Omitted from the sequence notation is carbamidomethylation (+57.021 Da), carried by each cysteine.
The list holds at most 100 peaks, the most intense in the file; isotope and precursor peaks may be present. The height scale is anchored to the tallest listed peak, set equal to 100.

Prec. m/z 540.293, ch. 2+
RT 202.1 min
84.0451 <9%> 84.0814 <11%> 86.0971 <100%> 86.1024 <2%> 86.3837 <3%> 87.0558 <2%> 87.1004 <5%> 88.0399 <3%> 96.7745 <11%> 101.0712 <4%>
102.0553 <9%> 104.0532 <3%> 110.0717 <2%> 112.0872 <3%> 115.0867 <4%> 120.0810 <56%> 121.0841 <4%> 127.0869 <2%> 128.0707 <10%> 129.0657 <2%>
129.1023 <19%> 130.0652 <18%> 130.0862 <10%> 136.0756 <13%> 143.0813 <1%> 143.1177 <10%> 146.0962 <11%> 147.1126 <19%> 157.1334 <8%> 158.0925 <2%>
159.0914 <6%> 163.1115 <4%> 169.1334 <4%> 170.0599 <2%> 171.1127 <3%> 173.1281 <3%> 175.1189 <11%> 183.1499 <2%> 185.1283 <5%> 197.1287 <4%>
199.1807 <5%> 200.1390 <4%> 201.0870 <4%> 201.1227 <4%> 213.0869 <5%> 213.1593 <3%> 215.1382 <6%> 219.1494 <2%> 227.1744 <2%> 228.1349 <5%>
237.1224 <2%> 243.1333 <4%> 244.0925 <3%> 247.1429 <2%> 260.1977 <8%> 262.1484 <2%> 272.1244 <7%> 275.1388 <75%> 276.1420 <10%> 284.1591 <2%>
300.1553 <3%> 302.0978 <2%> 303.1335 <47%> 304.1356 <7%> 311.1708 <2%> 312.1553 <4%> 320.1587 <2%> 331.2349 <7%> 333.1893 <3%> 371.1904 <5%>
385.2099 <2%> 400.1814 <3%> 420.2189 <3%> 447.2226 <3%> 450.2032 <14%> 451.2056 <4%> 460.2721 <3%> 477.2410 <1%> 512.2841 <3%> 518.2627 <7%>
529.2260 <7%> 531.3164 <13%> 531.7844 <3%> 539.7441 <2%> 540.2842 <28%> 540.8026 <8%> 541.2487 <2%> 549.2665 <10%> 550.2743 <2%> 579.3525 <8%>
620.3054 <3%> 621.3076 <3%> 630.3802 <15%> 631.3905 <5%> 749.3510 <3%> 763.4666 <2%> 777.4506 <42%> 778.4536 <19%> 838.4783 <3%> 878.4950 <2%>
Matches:
1) [Delta:H(2)C(2)]-FEFVAEAIK | 0.85
Monoisotopic mass: 1078.5699 Da | Residues whose order the peaks leave open: F1-E2
Ion assignments: 84.0451 -> immonium E-H2O, 84.0814 -> immonium K-NH3, 86.0971 -> immonium L/I, 102.0553 -> immonium E, 120.0810 -> immonium F, 121.0841 -> immonium F iso1, 129.1023 -> y_1-H2O, 130.0862 -> y_1-NH3, 143.1177 -> int. VA-CO, 146.0962 -> a_1, 147.1126 -> y_1, 157.1334 -> int. AI-CO, 171.1127 -> int. VA, 185.1283 -> int. AI, 201.0870 -> int. AE, 219.1494 -> int. FV-CO, 247.1429 -> int. FV, 260.1977 -> y_2, 272.1244 -> int. AEA, 275.1388 -> a_2, 276.1420 -> a_2 iso1, 300.1553 -> int. VAE, 303.1335 -> b_2, 304.1356 -> b_2 iso1, 331.2349 -> y_3, 371.1904 -> int. VAEA, 385.2099 -> int. AEAI, 447.2226 -> int. EFVA, 450.2032 -> b_3, 451.2056 -> b_3 iso1, 460.2721 -> y_4, 531.3164 -> y_5, 531.7844 -> p-NH3^2+, 549.2665 -> b_4, 550.2743 -> b_4 iso1, 620.3054 -> b_5, 630.3802 -> y_6, 749.3510 -> b_6, 777.4506 -> y_7, 778.4536 -> y_7 iso1

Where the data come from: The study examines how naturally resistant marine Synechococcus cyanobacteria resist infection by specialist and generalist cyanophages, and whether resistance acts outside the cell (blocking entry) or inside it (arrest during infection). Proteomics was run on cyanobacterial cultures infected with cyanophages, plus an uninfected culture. Recorded for this sample: organism: Synechococcus; treatment: cyanophage infection. Cleavage enzyme: trypsin. Instrument and fragmentation method: Q Exactive, HCD.